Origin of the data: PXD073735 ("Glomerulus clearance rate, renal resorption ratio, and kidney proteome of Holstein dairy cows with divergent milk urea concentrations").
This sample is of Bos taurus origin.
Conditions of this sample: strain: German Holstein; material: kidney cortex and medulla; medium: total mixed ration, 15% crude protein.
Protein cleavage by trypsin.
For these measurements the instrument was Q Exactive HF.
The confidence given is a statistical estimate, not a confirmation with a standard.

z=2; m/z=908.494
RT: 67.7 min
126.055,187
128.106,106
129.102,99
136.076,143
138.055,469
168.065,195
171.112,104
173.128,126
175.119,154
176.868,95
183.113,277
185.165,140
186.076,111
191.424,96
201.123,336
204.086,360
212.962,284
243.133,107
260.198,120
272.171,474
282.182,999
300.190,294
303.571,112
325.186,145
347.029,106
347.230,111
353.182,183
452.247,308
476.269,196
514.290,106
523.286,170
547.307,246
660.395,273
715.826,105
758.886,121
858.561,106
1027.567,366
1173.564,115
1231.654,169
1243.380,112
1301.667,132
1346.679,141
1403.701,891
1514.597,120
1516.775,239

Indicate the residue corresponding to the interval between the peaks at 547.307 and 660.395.
The distance between the peaks is 113.088, which fits the residue mass of leucine or isoleucine (L/I), 113.084.

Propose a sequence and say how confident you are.
1) VTVLGDENNTLLAESIK 90%

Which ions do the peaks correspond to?
b3-H2O 282.182 | y13 1403.701 | b2 201.123 | b3 300.190 | b2-H2O 183.113 | y6 660.395 | y5 547.307 | y14 1516.775 | y4 476.269 | y11 1231.654 | y12 1346.679 | a2 173.128 | y14++ 758.886 | y2 260.198 | y3 347.230 | LG internal 171.112 | y1-H2O 129.102